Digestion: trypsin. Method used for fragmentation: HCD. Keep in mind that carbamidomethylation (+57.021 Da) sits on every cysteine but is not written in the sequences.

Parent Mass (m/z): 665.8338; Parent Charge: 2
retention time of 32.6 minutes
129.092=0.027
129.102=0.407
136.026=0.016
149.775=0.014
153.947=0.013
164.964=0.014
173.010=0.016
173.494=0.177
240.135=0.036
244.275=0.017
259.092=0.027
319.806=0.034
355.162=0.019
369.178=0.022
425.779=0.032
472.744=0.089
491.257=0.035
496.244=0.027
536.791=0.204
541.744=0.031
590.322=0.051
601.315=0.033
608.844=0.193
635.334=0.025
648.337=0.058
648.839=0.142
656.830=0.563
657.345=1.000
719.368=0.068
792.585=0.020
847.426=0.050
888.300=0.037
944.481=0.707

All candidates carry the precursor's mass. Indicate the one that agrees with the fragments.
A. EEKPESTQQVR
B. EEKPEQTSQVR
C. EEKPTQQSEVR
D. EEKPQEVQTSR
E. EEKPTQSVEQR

D
Matched b and y ions: 6 for A, 7 for B, 6 for C, 9 for D and 6 for E.

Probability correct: 0.99
Identified fragments: 259.09 b2 | 355.16 int PQE | 369.18 b3-H2O | 472.74 y8^2+ | 491.26 y4 | 536.79 y9^2+ | 590.32 y5 | 601.32 y10^2+ | 656.83 precursor-H2O^2+ | 719.37 y6 | 847.43 y7 | 944.48 y8